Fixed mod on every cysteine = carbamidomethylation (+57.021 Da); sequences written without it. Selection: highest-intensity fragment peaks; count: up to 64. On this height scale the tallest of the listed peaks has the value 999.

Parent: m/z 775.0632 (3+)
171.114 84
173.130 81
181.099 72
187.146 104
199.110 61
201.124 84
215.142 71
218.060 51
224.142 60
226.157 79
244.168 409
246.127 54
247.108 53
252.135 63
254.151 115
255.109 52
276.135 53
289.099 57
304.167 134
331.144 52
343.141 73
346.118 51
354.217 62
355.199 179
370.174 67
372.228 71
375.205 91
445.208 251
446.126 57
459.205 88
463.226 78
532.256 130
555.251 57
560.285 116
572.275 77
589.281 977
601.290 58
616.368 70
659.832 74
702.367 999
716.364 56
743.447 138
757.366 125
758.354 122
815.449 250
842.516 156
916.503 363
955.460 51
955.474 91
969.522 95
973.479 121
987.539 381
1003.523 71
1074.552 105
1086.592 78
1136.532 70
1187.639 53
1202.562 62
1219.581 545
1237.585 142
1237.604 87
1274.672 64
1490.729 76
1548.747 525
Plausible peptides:
#1 VGFAGQSQPTYTVATILGCQPK | almost certain, 99%
Modified residues: only the fixed ones; Monoisotopic mass: 2322.1678 Da; Precursor mass error: -0.0 ppm; Bond coverage: 14 of 21; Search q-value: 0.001; Source protein: Actin-like protein 9 (Actl9, Q8CG27); Protein's organism: Mus musculus; Precursor neutral mass: 2322.168 Da
Assigned peaks: 171.11 (internal VA), 173.13 (internal TV-CO), 181.10 (internal PT-H2O), 187.15 (internal TI-CO), 199.11 (internal PT), 201.12 (internal TV), 215.14 (internal TI), 218.06 (internal GC), 226.16 (y_2-H2O), 244.17 (y_2), 276.14 (internal GFA), 289.10 (internal CQ), 304.17 (b_3), 331.14 (internal LGC), 346.12 (internal GCQ), 354.22 (y_3-H2O), 355.20 (y_3-NH3), 372.23 (y_3), 375.21 (b_4), 459.21 (internal LGCQ), 532.26 (y_4), 560.29 (b_6), 589.28 (y_5), 702.37 (y_6), 757.37 (b_8-H2O), 758.35 (b_8-NH3), 815.45 (y_7), 916.50 (y_8), 955.46 (b_10-H2O), 969.52 (y_9-H2O), 973.48 (b_10), 987.54 (y_9), 1086.59 (y_10), 1136.53 (b_11), 1187.64 (y_11), 1219.58 (b_12-H2O), 1237.59 (b_12), 1490.73 (b_15-H2O)

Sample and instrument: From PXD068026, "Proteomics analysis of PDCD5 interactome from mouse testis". Source species: Mus musculus. Experimental condition: material: testis; genotype: wild type; extract: PDCD5 immunoprecipitate. Digestion protease: trypsin. Recorded on Q Exactive Plus. Charge deconvolution was applied to those fragments whose charge was readable.